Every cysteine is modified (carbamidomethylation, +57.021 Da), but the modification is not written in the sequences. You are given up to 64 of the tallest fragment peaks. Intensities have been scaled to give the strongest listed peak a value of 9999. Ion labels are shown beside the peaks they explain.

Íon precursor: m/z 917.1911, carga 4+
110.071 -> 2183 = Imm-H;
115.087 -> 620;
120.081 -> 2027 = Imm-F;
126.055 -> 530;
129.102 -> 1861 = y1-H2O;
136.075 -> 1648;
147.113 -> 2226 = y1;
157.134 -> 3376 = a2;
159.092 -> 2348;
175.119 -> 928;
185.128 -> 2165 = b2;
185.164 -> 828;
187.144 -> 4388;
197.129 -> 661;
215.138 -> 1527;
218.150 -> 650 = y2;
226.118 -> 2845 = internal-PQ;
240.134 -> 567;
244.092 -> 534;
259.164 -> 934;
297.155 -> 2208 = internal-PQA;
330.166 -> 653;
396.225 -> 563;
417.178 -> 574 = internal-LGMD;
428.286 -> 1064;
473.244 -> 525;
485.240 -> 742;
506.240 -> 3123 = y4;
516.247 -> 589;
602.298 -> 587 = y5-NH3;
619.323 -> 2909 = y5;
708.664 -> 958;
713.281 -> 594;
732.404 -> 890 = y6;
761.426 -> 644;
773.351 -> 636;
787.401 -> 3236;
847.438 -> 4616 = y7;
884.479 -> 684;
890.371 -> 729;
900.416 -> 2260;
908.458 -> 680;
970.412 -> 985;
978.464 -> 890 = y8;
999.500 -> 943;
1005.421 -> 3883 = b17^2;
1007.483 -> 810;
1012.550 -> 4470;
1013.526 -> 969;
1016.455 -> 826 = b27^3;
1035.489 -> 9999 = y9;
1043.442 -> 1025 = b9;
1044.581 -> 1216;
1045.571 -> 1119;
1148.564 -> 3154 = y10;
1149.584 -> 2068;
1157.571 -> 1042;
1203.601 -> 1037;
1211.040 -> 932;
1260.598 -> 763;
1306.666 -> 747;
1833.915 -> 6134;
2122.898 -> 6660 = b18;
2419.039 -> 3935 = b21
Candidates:
1) AIIDCGFEHPSEVQHECIPQAVLGMDILCQAK, good, 90%
Modifications: only the fixed ones
Chemical formula: C157H249N43O50S4
Precursor error: +5.6 ppm
Matched intensity: 54%
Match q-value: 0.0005
Protein: RNA helicase (LOC552515, A0A7M7RBS2)
Protein's organism: Apis mellifera
Order not shown by the fragments: A1-I2, I3-H9, P10-C17, P19-A21, C29-Q30

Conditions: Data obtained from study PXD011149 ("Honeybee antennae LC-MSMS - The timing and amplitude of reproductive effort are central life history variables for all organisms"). Source species: Apis mellifera. For digestion, trypsin was used. The mass spectrometer was Q Exactive.